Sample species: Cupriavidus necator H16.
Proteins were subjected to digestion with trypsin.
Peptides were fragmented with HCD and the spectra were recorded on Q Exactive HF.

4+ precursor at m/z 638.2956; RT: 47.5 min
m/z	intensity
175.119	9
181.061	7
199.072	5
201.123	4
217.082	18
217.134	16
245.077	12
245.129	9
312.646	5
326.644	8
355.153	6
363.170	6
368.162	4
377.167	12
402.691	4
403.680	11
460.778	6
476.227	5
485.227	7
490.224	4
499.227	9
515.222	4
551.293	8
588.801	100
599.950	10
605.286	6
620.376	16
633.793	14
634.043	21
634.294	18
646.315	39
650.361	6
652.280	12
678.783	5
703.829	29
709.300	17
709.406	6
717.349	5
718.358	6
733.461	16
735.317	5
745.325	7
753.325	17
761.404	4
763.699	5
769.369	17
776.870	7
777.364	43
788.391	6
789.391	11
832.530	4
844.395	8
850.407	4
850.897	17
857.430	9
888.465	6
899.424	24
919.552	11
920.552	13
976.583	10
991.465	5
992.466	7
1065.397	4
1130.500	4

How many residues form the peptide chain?
It contains 20 residues.

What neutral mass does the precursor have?
The m/z less the proton mass (1.00728), all multiplied by 4, is 2549.153 Da.

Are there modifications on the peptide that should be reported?
Yes. To be listed: deamidation on N11 and deamidation on N12.

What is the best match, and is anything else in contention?
* DEGGRHTPFFN[+0.9840]N[+0.9840]YRPQFYFR, almost certain, 99%

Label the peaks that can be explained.
y1 175.12 | a2 217.08 | internal PF-CO 217.13 | b2 245.08 | internal PF 245.13 | b6++ 326.64 | b7-H2O++ 368.16 | b7++ 377.17 | b9-H2O++ 490.22 | b9++ 499.23 | b5 515.22 | y8++ 588.80 | y13+++ 599.95 | p-H2O++++ 633.79 | p-NH3++++ 634.04 | p-NH3++++ isotope 634.29 | y9++ 646.32 | b6 652.28 | b12-H2O++ 678.78 | y10++ 703.83 | b7-H2O 735.32 | b7 753.33 | y18+++ 769.37 | y11++ 777.36 | y12++ 850.90 | y6 857.43 | y13++ 899.42

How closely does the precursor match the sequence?
The calculated m/z comes out at 638.2951, for an error of +0.8 ppm.